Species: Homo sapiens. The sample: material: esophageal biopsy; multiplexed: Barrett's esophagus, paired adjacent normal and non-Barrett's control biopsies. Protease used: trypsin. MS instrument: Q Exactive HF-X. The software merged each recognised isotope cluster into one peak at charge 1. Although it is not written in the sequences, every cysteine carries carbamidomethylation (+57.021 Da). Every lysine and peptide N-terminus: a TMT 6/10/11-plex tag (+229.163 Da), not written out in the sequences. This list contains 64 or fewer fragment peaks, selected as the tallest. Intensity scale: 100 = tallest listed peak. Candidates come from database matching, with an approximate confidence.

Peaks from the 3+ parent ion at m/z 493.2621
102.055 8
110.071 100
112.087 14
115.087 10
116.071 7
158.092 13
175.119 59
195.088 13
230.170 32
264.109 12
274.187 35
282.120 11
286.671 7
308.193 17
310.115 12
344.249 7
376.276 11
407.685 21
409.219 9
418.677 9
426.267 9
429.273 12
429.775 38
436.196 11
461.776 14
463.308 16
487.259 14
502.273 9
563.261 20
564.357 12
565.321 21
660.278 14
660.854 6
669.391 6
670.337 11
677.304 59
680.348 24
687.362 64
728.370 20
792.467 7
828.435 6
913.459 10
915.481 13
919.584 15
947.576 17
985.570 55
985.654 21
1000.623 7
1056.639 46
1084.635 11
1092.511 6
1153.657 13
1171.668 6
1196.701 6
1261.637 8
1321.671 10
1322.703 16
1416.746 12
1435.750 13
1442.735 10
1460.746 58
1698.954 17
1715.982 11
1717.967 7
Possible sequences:
1) RGPEEDRFSR (probable)
Chemical formula: C59[13C]4H101N20[15N]O20
Bond coverage: 6 of 9
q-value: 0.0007
Source protein: Eukaryotic translation initiation factor 3 subunit A (EIF3A, Q14152)
Position in protein: 970-979
Order taken from the database: G2-E4, F8-S9
Fragment matches: y1 +R (175.119) | y3 +FS (409.219) | y4 +R (565.321) | y5 +D (680.348) | y9 (1092.511) | b4 (669.391) | b6 +ED (913.459) | y1-NH3 (158.092) | b2-NH3 (426.267) | p-H2O+++ (487.259) | Imm-E (102.055) | Imm-R-NH3 (112.087) | whole tag (230.170)